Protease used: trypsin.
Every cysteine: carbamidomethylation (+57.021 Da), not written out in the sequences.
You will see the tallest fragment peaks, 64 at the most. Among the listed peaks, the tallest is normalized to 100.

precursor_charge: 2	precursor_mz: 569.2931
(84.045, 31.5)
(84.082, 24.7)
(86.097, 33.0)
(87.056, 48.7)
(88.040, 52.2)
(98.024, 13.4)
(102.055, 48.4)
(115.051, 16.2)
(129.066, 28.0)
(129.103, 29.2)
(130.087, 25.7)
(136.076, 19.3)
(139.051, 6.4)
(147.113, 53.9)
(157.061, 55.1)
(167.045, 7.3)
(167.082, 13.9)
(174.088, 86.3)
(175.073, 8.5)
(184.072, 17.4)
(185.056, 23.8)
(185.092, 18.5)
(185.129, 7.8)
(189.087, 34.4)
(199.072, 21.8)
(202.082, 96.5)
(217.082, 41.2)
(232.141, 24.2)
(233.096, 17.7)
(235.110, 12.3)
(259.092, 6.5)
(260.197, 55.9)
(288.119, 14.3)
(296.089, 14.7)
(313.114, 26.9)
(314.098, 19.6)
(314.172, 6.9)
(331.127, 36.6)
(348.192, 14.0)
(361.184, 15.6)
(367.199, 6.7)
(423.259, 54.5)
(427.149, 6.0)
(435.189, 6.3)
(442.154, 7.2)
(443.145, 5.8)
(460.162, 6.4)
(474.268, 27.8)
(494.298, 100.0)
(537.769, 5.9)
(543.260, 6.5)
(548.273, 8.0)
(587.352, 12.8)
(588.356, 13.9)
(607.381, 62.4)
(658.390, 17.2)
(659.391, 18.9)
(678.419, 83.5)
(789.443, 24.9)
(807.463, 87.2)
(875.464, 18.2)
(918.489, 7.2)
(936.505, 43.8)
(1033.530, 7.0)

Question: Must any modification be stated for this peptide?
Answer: The answer is no.

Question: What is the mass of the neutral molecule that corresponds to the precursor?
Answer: (m/z − 1.00728) × 2 = 1136.572 Da.

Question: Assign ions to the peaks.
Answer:
84.05  immonium E-H2O
84.08  immonium K-NH3
86.10  immonium L/I
87.06  a1
102.06  immonium E
129.10  y1-H2O
130.09  y1-NH3
136.08  immonium Y
147.11  y1
174.09  a2
184.07  b2-H2O
185.06  b2-NH3
185.13  internal-AI
189.09  internal-SE-CO
199.07  internal-SE-H2O
202.08  b2
217.08  internal-SE
235.11  internal-AY
259.09  internal-EE
260.20  y2
313.11  b3-H2O
314.10  b3-NH3
314.17  internal-EAI
331.13  b3
348.19  internal-IAY
423.26  y3
442.15  b4-H2O
443.15  b4-NH3
494.30  y4
607.38  y5
678.42  y6
807.46  y7
918.49  y8-H2O
936.51  y8

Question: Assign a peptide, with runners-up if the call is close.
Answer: {"NSEEAIAYLK": "confident"}
Probably co-isolated: EMSEAILEGR (2+), giving y2 232.14, y3 361.18, y4 474.27, y5 587.35, y6 658.39